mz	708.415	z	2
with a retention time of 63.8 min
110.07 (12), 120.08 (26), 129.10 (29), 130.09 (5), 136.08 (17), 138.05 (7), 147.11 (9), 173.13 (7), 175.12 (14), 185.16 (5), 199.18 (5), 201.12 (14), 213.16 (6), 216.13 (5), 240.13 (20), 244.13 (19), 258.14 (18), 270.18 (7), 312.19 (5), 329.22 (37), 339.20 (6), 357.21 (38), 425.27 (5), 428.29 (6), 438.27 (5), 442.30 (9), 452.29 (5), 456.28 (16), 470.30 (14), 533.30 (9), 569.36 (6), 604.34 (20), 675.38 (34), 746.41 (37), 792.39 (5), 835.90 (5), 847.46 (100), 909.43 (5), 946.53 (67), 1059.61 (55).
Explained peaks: a2 at 173.13, y1 at 175.12, int VL-CO at 185.16, b2 at 201.12, int VL at 213.16, b3-H2O at 240.13, int SGV at 244.13, b3 at 258.14, int GVL at 270.18, a4 at 329.22, b4-H2O at 339.20, b4 at 357.21, a5 at 442.30, b5-H2O at 452.29, b5 at 470.30, y5 at 533.30, b6 at 569.36, y6 at 604.34, y7 at 675.38, y8 at 746.41, y9 at 847.46, y10 at 946.53, y11 at 1059.61
Peptide: LSGVLVTAAASTVAR (confidence 99%)
Mods: none
Intensity explained: 77%
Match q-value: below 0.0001
Neutral mass: 1414.815 Da
Order taken from the database: L1-S2, S11-A14

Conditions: Species of origin: Nasonia vitripennis. Proteins were cut into peptides with trypsin. Spectra were acquired on Q Exactive HF.